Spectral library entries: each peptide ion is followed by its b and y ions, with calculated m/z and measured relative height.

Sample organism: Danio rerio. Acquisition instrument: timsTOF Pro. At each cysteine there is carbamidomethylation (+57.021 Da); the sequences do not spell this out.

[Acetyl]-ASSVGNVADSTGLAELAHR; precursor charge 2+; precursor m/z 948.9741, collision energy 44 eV
> 657.320 100 (b7),
> 312.178 45 (y2),
> 496.299 44 (y4),
> 387.187 40 (b4),
> 809.463 37 (y7),
> 1169.591 32 (y11),
> 444.209 30 (b5),
> 288.119 26 (b3),
> 696.379 24 (y6),
> 1339.696 21 (y13),
> 1240.628 20 (y12),
> 383.215 19 (y3),
> 625.342 18 (y5),
> 201.087 16 (b2),
> 728.357 14 (b8),
> 866.484 14 (y8),
> 1054.564 12 (y10),
> 558.252 9 (b6),
> 967.532 7 (y9),
> 843.384 6 (b9)

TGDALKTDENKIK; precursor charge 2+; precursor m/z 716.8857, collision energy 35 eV
> 502.335 100 (y4),
> 345.140 77 (b4),
> 458.225 68 (b5),
> 274.103 67 (b3),
> 260.197 62 (y2),
> 746.404 58 (y6),
> 687.367 52 (b7),
> 802.394 51 (b8),
> 388.292 46 (y3),
> 975.547 46 (y8),
> 1159.668 41 (y10),
> 1286.659 33 (b12),
> 631.377 30 (y5),
> 931.437 30 (b9),
> 586.320 29 (b6),
> 1088.631 22 (y9),
> 1045.480 14 (b10),
> 847.452 13 (y7)

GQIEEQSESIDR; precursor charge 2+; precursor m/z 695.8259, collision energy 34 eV
> 299.171 100 (b3),
> 685.315 58 (b6),
> 834.395 56 (y7),
> 706.337 53 (y6),
> 186.087 51 (b2),
> 403.230 39 (y3),
> 619.305 39 (y5),
> 1092.480 36 (y9),
> 557.257 28 (b5),
> 772.347 23 (b7),
> 901.390 21 (b8),
> 963.438 20 (y8),
> 290.146 17 (y2),
> 1205.564 17 (y10),
> 490.262 12 (y4),
> 428.214 9 (b4)

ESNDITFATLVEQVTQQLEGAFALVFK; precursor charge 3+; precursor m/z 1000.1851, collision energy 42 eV
> 294.181 100 (y2),
> 611.845 92 (y11++),
> 675.874 89 (y12++),
> 577.371 80 (y5),
> 724.439 72 (y6),
> 393.250 69 (y3),
> 981.540 69 (y9),
> 1220.660 65 (y22++),
> 878.389 61 (b8),
> 795.476 57 (y7),
> 1096.602 55 (y20++),
> 852.498 49 (y8),
> 446.152 48 (b4),
> 559.236 43 (b5),
> 954.017 39 (y17++),
> 660.284 37 (b6),
> 1334.715 37 (y24++),
> 726.398 36 (y13++),
> 904.483 36 (y16++),
> 1222.683 36 (y11),
> 1061.083 33 (y19++),
> 839.962 32 (y15++),
> 506.334 31 (y4),
> 1010.559 29 (y18++),
> 1094.625 28 (y10),
> 1092.521 15 (b10),
> 807.352 12 (b7),
> 979.437 12 (b9),
> 1451.789 12 (y13)

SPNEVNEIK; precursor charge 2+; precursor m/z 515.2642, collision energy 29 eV
> 845.436 100 (y7),
> 602.351 43 (y5),
> 731.393 43 (y6),
> 503.282 30 (y4),
> 770.332 27 (b7),
> 942.489 26 (y8),
> 428.178 25 (b4),
> 389.239 25 (y3),
> 527.246 21 (b5),
> 299.135 20 (b3),
> 641.289 19 (b6),
> 260.197 5 (y2)

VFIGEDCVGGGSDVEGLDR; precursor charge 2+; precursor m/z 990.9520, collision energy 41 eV
> 1435.612 100 (y14),
> 247.144 76 (b2),
> 1061.486 75 (y11),
> 661.319 67 (b6),
> 920.418 65 (b8),
> 460.251 63 (y4),
> 403.230 61 (y3),
> 821.350 57 (b7),
> 803.389 53 (y7),
> 1160.554 52 (y12),
> 417.250 48 (b4),
> 360.228 44 (b3),
> 1178.515 43 (b12),
> 890.421 37 (y8),
> 1034.461 35 (b10),
> 546.292 30 (b5),
> 1004.464 30 (y10),
> 688.362 28 (y6),
> 589.294 27 (y5),
> 1392.610 25 (b14),
> 1320.585 24 (y13),
> 947.443 15 (y9),
> 1091.483 15 (b11),
> 1621.676 13 (y16),
> 977.440 11 (b9)

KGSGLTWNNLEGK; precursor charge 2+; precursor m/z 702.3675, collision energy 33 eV
> 204.134 100 (y2),
> 446.261 99 (y4),
> 544.309 96 (b6),
> 958.474 76 (b9),
> 844.431 75 (b8),
> 333.177 67 (y3),
> 443.261 67 (b5),
> 961.474 52 (y8),
> 1131.579 52 (y10),
> 1074.558 47 (y9),
> 1275.633 44 (y12),
> 1257.622 32 (b12),
> 1218.611 31 (y11),
> 730.388 28 (b7),
> 860.426 28 (y7),
> 560.304 16 (y5),
> 1200.601 16 (b11),
> 674.347 12 (y6),
> 1071.558 12 (b10)

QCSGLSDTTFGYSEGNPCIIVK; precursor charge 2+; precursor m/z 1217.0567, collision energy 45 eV
> 900.497 100 (y8),
> 633.266 97 (b6),
> 1097.457 86 (b10),
> 359.265 84 (y3),
> 472.349 81 (y4),
> 729.433 70 (y6),
> 546.234 68 (b5),
> 950.388 63 (b9),
> 376.129 62 (b3),
> 849.341 62 (b8),
> 1154.478 60 (b11),
> 1336.657 60 (y12),
> 1029.540 46 (y9),
> 1317.542 44 (b12),
> 1116.572 38 (y10),
> 433.150 21 (b4),
> 289.096 17 (b2),
> 748.293 16 (b7),
> 632.380 14 (y5),
> 843.476 14 (y7)

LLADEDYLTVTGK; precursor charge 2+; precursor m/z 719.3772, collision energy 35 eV
> 305.182 100 (y3),
> 618.382 41 (y6),
> 227.175 28 (b2),
> 1140.542 24 (y10),
> 404.250 23 (y4),
> 413.239 23 (b4),
> 657.309 17 (b6),
> 542.282 16 (b5),
> 1133.573 16 (b10),
> 1025.515 16 (y9),
> 781.445 14 (y7),
> 298.213 12 (b3),
> 933.456 10 (b8),
> 1211.579 10 (y11),
> 1324.663 10 (y12),
> 820.372 10 (b7),
> 896.472 9 (y8),
> 505.298 7 (y5),
> 1034.504 4 (b9)

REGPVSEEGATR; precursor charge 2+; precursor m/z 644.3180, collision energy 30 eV
> 1002.485 100 (y10),
> 286.151 82 (b2),
> 404.225 81 (y4),
> 941.432 61 (b9),
> 884.411 55 (b8),
> 1113.517 47 (b11),
> 626.326 44 (b6),
> 347.204 42 (y3),
> 755.368 37 (b7),
> 1131.528 35 (y11),
> 533.268 34 (y5),
> 848.411 34 (y8),
> 539.294 16 (b5),
> 749.342 16 (y7),
> 945.464 16 (y9),
> 1012.469 16 (b10)